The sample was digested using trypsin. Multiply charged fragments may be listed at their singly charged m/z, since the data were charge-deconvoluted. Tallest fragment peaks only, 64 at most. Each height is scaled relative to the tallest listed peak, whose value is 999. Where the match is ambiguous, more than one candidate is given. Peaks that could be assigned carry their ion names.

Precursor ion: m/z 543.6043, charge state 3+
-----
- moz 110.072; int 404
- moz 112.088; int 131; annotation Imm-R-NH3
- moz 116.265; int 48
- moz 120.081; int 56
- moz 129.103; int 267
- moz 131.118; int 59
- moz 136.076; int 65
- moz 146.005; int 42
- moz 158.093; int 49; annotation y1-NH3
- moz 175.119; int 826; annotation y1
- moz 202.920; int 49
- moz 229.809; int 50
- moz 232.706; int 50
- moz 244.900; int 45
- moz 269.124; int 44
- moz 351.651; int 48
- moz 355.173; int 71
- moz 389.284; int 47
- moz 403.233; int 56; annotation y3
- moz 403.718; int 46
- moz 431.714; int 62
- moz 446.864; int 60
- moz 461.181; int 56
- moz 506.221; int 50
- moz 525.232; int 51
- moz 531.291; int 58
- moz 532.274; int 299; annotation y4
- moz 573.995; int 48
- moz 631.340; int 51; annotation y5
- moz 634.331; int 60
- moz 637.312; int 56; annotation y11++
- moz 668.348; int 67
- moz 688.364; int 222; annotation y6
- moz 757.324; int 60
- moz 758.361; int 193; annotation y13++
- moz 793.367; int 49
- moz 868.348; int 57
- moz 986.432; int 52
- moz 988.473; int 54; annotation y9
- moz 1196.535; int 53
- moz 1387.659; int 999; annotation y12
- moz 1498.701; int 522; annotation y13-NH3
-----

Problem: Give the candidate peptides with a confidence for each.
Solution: IQNERDNAGVEIDR - confident

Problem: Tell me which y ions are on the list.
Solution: y1, y3, y4, y5, y6, y9, y11, y12 and y13.

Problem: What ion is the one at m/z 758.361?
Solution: The peak at m/z 758.361 is the ion y13++, which here means the last 13 residues (QNERDNAGVEIDR), charge 2+.

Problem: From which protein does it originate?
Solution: Rootletin-like coiled-coil domain-containing protein (A0A913X998), residues 1122 to 1135.

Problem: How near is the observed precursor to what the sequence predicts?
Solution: That is an error of -0.2 ppm, since the calculated m/z is 543.6044.